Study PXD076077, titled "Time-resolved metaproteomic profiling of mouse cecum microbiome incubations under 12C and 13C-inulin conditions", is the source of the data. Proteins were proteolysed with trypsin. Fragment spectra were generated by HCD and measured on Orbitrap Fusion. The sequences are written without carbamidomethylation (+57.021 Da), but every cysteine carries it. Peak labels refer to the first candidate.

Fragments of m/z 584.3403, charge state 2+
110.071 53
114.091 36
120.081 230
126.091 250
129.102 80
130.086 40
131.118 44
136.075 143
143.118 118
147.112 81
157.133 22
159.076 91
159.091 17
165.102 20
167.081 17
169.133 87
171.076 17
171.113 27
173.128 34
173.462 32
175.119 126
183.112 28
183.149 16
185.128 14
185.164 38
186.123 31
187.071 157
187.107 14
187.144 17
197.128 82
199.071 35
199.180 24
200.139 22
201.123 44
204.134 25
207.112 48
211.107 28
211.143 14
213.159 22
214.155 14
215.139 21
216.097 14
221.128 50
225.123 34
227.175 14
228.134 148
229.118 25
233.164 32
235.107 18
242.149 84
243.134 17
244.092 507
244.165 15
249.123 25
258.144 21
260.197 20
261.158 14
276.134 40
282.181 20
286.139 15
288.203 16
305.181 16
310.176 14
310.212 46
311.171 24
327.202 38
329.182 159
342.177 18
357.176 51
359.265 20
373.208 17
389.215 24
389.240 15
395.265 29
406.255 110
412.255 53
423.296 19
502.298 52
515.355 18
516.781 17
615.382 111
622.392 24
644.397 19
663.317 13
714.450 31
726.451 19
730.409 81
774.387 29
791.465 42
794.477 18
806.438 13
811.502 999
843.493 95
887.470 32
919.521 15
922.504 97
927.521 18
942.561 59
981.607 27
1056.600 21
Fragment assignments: 175.12 is y1 +R; 502.30 is y4 +VID; 615.38 is y5 +I; 714.45 is y6 +V; 811.50 is y7 +P; 406.26 is y7++; 981.61 is y9 +GI; 187.07 is b2 +DA; 244.09 is b3 +G; 357.18 is b4 +I; 794.48 is y7-NH3; 159.08 is a2; 216.10 is a3; 329.18 is a4; 242.15 is int. AGI; 310.21 is int. IPV; 423.30 is int. IPVI
Top hit: DAGIPVIVIDR 0.99
Modified residues: none; Calculated monoisotopic mass: 1166.6659 Da; Cleavages seen: 7 of 10; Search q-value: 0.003; Neutral mass: 1166.666 Da